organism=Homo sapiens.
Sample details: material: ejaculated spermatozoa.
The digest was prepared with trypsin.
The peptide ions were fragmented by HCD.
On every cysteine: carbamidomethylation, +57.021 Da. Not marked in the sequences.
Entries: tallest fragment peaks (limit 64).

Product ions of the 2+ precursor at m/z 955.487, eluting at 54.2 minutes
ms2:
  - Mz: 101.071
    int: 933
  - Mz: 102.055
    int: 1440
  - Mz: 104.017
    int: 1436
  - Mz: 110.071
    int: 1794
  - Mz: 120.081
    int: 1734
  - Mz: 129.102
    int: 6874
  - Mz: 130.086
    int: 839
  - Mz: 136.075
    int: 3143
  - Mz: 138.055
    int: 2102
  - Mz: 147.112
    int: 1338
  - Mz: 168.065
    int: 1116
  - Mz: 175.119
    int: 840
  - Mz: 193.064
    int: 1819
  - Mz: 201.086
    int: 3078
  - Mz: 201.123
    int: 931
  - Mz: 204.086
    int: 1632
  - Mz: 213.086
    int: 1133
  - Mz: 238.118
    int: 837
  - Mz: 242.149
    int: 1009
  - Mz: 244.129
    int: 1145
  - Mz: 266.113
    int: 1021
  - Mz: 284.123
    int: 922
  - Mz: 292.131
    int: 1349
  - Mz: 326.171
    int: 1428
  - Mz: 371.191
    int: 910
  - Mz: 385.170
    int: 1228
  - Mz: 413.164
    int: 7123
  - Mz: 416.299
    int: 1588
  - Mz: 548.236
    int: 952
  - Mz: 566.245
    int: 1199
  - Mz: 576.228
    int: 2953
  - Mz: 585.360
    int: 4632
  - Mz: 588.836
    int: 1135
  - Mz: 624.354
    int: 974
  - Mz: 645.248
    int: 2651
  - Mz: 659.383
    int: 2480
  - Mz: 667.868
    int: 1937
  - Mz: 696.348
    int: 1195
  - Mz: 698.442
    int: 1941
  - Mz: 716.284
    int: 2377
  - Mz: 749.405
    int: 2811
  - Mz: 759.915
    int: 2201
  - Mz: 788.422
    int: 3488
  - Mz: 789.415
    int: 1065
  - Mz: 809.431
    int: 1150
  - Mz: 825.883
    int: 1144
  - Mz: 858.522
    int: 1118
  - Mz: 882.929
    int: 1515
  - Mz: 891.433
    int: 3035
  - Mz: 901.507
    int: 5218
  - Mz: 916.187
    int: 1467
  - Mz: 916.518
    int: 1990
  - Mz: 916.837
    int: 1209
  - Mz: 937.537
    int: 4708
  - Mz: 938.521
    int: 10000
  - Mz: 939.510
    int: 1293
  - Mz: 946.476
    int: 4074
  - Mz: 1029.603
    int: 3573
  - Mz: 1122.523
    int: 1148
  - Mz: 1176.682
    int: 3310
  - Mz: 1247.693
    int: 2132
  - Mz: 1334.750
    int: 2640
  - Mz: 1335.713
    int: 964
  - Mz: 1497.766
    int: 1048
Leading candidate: (-17.03)-QTAEYSAFKLENERLK
How sure: confident
Alternatives: none found
Formula: C85H132N22O28; Calculated mass: 1908.9581 Da; Intensity explained: 55%; Bonds covered: 13 of 15; Source protein: Outer dense fiber protein 2 (ODF2, Q5BJF6); Location: 497-512; Protein's organism: Homo sapiens; Observed mass: 1908.959 Da; Order taken from the database: Q1-T2, N12-E13
Fragment assignments: immonium Q 101.071; immonium E 102.055; immonium F 120.081; y(1)-H2O 129.102; y(1)-NH3 130.086; immonium Y 136.075; y(1) 147.112; internal AE 201.086; b(2) 213.086; b(3)-H2O 266.113; b(3) 284.123; a(4) 385.170; b(4) 413.164; y(3) 416.299; a(5) 548.236; b(5) 576.228; y(9)++ 588.836; y(10)++ 624.354; b(6)-H2O 645.248; y(5) 659.383; y(11)++ 667.868; b(7)-H2O 716.284; y(12)++ 749.405; y(6) 788.422; b(14)++ 825.883; y(7) 901.507; p-H2O++ 946.476; y(8) 1029.603; y(9) 1176.682; y(10) 1247.693; y(11) 1334.750